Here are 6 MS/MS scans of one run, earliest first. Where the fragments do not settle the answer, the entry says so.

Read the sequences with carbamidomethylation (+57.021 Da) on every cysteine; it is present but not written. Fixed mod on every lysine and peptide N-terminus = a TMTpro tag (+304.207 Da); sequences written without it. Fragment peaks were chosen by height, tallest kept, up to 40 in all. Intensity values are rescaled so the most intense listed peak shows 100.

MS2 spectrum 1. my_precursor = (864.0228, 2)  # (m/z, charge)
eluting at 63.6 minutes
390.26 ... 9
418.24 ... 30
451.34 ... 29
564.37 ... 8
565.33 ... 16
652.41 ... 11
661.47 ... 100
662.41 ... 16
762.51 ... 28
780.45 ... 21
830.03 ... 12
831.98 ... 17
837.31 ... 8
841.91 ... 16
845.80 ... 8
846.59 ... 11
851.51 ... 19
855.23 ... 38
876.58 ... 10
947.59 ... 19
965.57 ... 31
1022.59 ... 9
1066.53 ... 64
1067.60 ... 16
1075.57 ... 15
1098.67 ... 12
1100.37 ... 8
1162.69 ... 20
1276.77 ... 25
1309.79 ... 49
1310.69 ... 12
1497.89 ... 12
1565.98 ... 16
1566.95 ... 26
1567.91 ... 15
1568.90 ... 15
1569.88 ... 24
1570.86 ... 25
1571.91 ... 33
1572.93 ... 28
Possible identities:
  IFSQANTPLK (very high)
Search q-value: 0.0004
Species: Homo sapiens
Labelled peaks:
390.26 ... 9 <a1>
418.24 ... 30 <b1>
451.34 ... 29 <y1>
564.37 ... 8 <y2>
565.33 ... 16 <b2>
652.41 ... 11 <b3>
661.47 ... 100 <y3>
662.41 ... 16 <y3 iso1>
762.51 ... 28 <y4>
780.45 ... 21 <b4>
830.03 ... 12 <unassigned>
831.98 ... 17 <unassigned>
837.31 ... 8 <unassigned>
841.91 ... 16 <unassigned>
845.80 ... 8 <unassigned>
846.59 ... 11 <unassigned>
851.51 ... 19 <b5>
855.23 ... 38 <p-H2O++>
876.58 ... 10 <y5>
947.59 ... 19 <y6>
965.57 ... 31 <b6>
1022.59 ... 9 <unassigned>
1066.53 ... 64 <b7>
1067.60 ... 16 <b7 iso1>
1075.57 ... 15 <y7>
1098.67 ... 12 <unassigned>
1100.37 ... 8 <unassigned>
1162.69 ... 20 <y8>
1276.77 ... 25 <b9>
1309.79 ... 49 <y9>
1310.69 ... 12 <y9 iso1>
1497.89 ... 12 <unassigned>
1565.98 ... 16 <unassigned>
1566.95 ... 26 <unassigned>
1567.91 ... 15 <unassigned>
1568.90 ... 15 <unassigned>
1569.88 ... 24 <unassigned>
1570.86 ... 25 <unassigned>
1571.91 ... 33 <unassigned>
1572.93 ... 28 <unassigned>

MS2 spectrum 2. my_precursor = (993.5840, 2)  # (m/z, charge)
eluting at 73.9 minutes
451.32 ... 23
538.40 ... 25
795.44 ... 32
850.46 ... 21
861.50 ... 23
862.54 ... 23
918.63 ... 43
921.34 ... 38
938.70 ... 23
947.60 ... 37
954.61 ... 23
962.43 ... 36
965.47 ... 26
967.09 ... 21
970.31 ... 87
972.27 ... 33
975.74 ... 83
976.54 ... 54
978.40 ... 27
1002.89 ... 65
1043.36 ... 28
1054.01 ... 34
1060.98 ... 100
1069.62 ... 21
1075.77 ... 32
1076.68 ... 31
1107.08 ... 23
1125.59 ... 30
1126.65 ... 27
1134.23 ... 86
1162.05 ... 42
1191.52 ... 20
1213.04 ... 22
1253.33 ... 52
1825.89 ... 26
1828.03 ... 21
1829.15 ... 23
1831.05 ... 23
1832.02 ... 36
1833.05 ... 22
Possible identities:
  TIQTLGSWGSLSK (high)
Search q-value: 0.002
Species: Homo sapiens
Labelled peaks:
451.32 ... 23 <y1>
538.40 ... 25 <y2>
795.44 ... 32 <y5>
850.46 ... 21 <unassigned>
861.50 ... 23 <b5>
862.54 ... 23 <unassigned>
918.63 ... 43 <b6>
921.34 ... 38 <unassigned>
938.70 ... 23 <unassigned>
947.60 ... 37 <unassigned>
954.61 ... 23 <unassigned>
962.43 ... 36 <unassigned>
965.47 ... 26 <unassigned>
967.09 ... 21 <unassigned>
970.31 ... 87 <unassigned>
972.27 ... 33 <unassigned>
975.74 ... 83 <unassigned>
976.54 ... 54 <unassigned>
978.40 ... 27 <unassigned>
1002.89 ... 65 <unassigned>
1043.36 ... 28 <unassigned>
1054.01 ... 34 <unassigned>
1060.98 ... 100 <unassigned>
1069.62 ... 21 <unassigned>
1075.77 ... 32 <unassigned>
1076.68 ... 31 <unassigned>
1107.08 ... 23 <unassigned>
1125.59 ... 30 <y8>
1126.65 ... 27 <unassigned>
1134.23 ... 86 <unassigned>
1162.05 ... 42 <unassigned>
1191.52 ... 20 <b8>
1213.04 ... 22 <unassigned>
1253.33 ... 52 <unassigned>
1825.89 ... 26 <unassigned>
1828.03 ... 21 <unassigned>
1829.15 ... 23 <unassigned>
1831.05 ... 23 <unassigned>
1832.02 ... 36 <unassigned>
1833.05 ... 22 <unassigned>

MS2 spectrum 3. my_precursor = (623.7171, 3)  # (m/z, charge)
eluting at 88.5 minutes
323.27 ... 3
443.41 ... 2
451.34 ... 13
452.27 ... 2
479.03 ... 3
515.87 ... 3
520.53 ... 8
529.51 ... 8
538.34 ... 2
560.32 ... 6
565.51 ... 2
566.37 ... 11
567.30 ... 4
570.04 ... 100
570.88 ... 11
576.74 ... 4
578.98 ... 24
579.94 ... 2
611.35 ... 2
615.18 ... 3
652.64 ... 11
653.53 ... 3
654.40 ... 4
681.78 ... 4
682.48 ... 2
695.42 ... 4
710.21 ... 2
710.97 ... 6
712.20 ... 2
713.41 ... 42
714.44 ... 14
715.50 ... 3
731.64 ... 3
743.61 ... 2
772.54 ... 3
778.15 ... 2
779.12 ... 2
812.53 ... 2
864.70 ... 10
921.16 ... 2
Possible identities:
  ASLPVIATVFDK (very high)
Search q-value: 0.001
Species: Homo sapiens
Labelled peaks:
323.27 ... 3 <unassigned>
443.41 ... 2 <unassigned>
451.34 ... 13 <y1>
452.27 ... 2 <y1 iso1>
479.03 ... 3 <b7++>
515.87 ... 3 <unassigned>
520.53 ... 8 <b8-H2O++>
529.51 ... 8 <b8++>
538.34 ... 2 <unassigned>
560.32 ... 6 <unassigned>
565.51 ... 2 <unassigned>
566.37 ... 11 <y2>
567.30 ... 4 <y2 iso1>
570.04 ... 100 <b9-H2O++>
570.88 ... 11 <unassigned>
576.74 ... 4 <unassigned>
578.98 ... 24 <b9++>
579.94 ... 2 <unassigned>
611.35 ... 2 <unassigned>
615.18 ... 3 <unassigned>
652.64 ... 11 <b10++>
653.53 ... 3 <unassigned>
654.40 ... 4 <unassigned>
681.78 ... 4 <unassigned>
682.48 ... 2 <unassigned>
695.42 ... 4 <unassigned>
710.21 ... 2 <unassigned>
710.97 ... 6 <unassigned>
712.20 ... 2 <unassigned>
713.41 ... 42 <y3>
714.44 ... 14 <y3 iso1>
715.50 ... 3 <unassigned>
731.64 ... 3 <unassigned>
743.61 ... 2 <unassigned>
772.54 ... 3 <b5>
778.15 ... 2 <unassigned>
779.12 ... 2 <unassigned>
812.53 ... 2 <y4>
864.70 ... 10 <unassigned>
921.16 ... 2 <unassigned>

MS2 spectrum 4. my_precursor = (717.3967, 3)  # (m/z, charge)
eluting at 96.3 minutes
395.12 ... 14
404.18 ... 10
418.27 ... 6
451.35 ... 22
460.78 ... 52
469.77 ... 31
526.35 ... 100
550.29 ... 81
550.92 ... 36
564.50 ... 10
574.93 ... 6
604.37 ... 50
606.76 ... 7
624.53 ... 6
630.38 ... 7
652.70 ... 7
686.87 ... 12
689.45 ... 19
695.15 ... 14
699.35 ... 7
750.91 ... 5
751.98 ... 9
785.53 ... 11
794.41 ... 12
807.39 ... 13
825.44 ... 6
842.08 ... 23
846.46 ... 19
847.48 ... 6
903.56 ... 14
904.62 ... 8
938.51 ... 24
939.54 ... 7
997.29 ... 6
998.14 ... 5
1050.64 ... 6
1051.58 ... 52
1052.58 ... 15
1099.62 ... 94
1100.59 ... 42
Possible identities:
  CTATSLIPVGPIQWFR (high)
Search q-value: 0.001
Species: Homo sapiens
Labelled peaks:
395.12 ... 14 <unassigned>
404.18 ... 10 <unassigned>
418.27 ... 6 <unassigned>
451.35 ... 22 <unassigned>
460.78 ... 52 <unassigned>
469.77 ... 31 <b6++>
526.35 ... 100 <b7++>
550.29 ... 81 <y9++>
550.92 ... 36 <unassigned>
564.50 ... 10 <unassigned>
574.93 ... 6 <b8++>
604.37 ... 50 <unassigned>
606.76 ... 7 <y10++>
624.53 ... 6 <b9++>
630.38 ... 7 <unassigned>
652.70 ... 7 <unassigned>
686.87 ... 12 <unassigned>
689.45 ... 19 <unassigned>
695.15 ... 14 <unassigned>
699.35 ... 7 <unassigned>
750.91 ... 5 <unassigned>
751.98 ... 9 <unassigned>
785.53 ... 11 <unassigned>
794.41 ... 12 <unassigned>
807.39 ... 13 <b5-H2O>
825.44 ... 6 <b5>
842.08 ... 23 <unassigned>
846.46 ... 19 <y6>
847.48 ... 6 <y6 iso1>
903.56 ... 14 <y7>
904.62 ... 8 <y7 iso1>
938.51 ... 24 <b6>
939.54 ... 7 <b6 iso1>
997.29 ... 6 <unassigned>
998.14 ... 5 <unassigned>
1050.64 ... 6 <unassigned>
1051.58 ... 52 <b7>
1052.58 ... 15 <b7 iso1>
1099.62 ... 94 <y9>
1100.59 ... 42 <y9 iso1>

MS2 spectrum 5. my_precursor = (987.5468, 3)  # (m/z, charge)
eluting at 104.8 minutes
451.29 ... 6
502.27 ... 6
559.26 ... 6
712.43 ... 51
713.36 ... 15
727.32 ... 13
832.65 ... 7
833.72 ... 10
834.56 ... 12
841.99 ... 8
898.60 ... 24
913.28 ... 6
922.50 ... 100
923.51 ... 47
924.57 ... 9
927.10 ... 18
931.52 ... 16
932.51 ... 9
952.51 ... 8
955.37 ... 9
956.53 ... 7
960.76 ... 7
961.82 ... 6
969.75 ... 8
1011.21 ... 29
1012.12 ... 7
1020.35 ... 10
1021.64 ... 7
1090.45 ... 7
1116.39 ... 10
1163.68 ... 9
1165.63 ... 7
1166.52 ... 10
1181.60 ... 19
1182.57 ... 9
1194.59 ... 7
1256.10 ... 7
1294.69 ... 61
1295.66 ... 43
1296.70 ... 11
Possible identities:
  WLVEVSYLPM(ox)SGLGSVPIPLQQAR (high)
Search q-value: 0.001
Species: Homo sapiens
Labelled peaks:
451.29 ... 6 <unassigned>
502.27 ... 6 <y4>
559.26 ... 6 <unassigned>
712.43 ... 51 <y6>
713.36 ... 15 <y6 iso1>
727.32 ... 13 <unassigned>
832.65 ... 7 <unassigned>
833.72 ... 10 <unassigned>
834.56 ... 12 <unassigned>
841.99 ... 8 <b12++>
898.60 ... 24 <b13++>
913.28 ... 6 <unassigned>
922.50 ... 100 <y8>
923.51 ... 47 <y8 iso1>
924.57 ... 9 <unassigned>
927.10 ... 18 <b14++>
931.52 ... 16 <b5>
932.51 ... 9 <b5 iso1>
952.51 ... 8 <unassigned>
955.37 ... 9 <unassigned>
956.53 ... 7 <unassigned>
960.76 ... 7 <unassigned>
961.82 ... 6 <unassigned>
969.75 ... 8 <unassigned>
1011.21 ... 29 <b16-H2O++>
1012.12 ... 7 <unassigned>
1020.35 ... 10 <b16++>
1021.64 ... 7 <y9>
1090.45 ... 7 <unassigned>
1116.39 ... 10 <unassigned>
1163.68 ... 9 <b7-H2O>
1165.63 ... 7 <y11>
1166.52 ... 10 <unassigned>
1181.60 ... 19 <b7>
1182.57 ... 9 <b7 iso1>
1194.59 ... 7 <unassigned>
1256.10 ... 7 <unassigned>
1294.69 ... 61 <b8>
1295.66 ... 43 <b8 iso1>
1296.70 ... 11 <unassigned>

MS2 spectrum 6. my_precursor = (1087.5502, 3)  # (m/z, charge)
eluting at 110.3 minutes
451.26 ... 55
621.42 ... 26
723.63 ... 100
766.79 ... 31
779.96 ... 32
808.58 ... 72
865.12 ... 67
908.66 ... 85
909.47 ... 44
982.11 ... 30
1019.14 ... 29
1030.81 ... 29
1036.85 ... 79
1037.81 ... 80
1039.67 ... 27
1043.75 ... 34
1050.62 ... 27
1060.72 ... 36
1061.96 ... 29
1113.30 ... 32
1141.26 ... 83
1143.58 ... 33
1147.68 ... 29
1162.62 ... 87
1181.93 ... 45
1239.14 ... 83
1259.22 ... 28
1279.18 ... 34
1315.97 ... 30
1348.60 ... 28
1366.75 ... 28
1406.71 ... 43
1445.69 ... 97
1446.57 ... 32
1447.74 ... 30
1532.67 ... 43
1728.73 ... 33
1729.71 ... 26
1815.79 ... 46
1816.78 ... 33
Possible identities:
  MVMPSWFDLM(ox)GLSPDAPEDEAGIK (moderate)
  M(ox)VMPSWFDLMGLSPDAPEDEAGIK (very low)
The site of the modification is ambiguous.
Species: Homo sapiens
Labelled peaks (top candidate):
451.26 ... 55 <y1>
621.42 ... 26 <y3>
723.63 ... 100 <unassigned>
766.79 ... 31 <y12++>
779.96 ... 32 <unassigned>
808.58 ... 72 <unassigned>
865.12 ... 67 <b12++>
908.66 ... 85 <b13++>
909.47 ... 44 <unassigned>
982.11 ... 30 <y16++>
1019.14 ... 29 <unassigned>
1030.81 ... 29 <y17-H2O++ or y17-NH3++>
1036.85 ... 79 <unassigned>
1037.81 ... 80 <unassigned>
1039.67 ... 27 <y17++>
1043.75 ... 34 <unassigned>
1050.62 ... 27 <unassigned>
1060.72 ... 36 <unassigned>
1061.96 ... 29 <unassigned>
1113.30 ... 32 <y18++>
1141.26 ... 83 <unassigned>
1143.58 ... 33 <unassigned>
1147.68 ... 29 <unassigned>
1162.62 ... 87 <y8>
1181.93 ... 45 <unassigned>
1239.14 ... 83 <unassigned>
1259.22 ... 28 <unassigned>
1279.18 ... 34 <unassigned>
1315.97 ... 30 <unassigned>
1348.60 ... 28 <y10>
1366.75 ... 28 <unassigned>
1406.71 ... 43 <unassigned>
1445.69 ... 97 <y11>
1446.57 ... 32 <y11 iso1>
1447.74 ... 30 <unassigned>
1532.67 ... 43 <y12>
1728.73 ... 33 <b12>
1729.71 ... 26 <b12 iso1>
1815.79 ... 46 <b13>
1816.78 ... 33 <b13 iso1>

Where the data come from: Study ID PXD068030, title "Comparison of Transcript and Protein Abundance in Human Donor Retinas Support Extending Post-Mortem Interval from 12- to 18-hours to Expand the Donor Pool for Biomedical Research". Material from Homo sapiens was analysed. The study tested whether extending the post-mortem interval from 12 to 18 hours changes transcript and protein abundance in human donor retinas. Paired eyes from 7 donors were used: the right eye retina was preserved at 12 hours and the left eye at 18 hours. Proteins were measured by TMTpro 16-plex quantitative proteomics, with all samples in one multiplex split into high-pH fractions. Sample details: material: retina (macular punch inferior to fovea); mixed in multiplex: post-mortem interval 12 h and 18 h, 7 donors; fraction: high pH fraction 34% acetonitrile. Protein cleavage by trypsin. For these measurements the instrument was Orbitrap Eclipse and fragmentation was done by CID. Fragment m/z values are accurate only to about 0.5.